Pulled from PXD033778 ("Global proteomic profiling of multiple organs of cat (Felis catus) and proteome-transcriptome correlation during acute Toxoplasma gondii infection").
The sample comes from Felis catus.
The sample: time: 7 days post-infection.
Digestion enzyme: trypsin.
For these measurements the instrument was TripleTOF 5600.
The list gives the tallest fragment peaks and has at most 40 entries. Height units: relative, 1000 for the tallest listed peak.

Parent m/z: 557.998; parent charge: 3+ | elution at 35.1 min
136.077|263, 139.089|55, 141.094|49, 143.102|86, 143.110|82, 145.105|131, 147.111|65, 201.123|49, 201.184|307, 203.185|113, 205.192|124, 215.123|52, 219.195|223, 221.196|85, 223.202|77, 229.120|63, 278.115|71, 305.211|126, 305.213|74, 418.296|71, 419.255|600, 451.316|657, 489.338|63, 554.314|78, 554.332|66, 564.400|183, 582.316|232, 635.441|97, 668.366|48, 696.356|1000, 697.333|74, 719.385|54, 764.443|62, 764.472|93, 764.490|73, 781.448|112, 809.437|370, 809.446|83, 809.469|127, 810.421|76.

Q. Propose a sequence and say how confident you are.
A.
* [iTRAQ8plex]-NYNLVEALK[iTRAQ8plex] (secure, 99%)

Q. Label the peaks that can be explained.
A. imm Y = 136.08, internal VE-CO = 201.12, internal VE = 229.12, internal YN = 278.12, tag ion = 305.21, b1 = 419.26, y1 = 451.32, a2 = 554.33, y2 = 564.40, b2 = 582.32, y3 = 635.44, a3 = 668.37, b3 = 696.36, y4 = 764.49, a4 = 781.45, b4 = 809.45

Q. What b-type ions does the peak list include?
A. b1, b2, b3 and b4.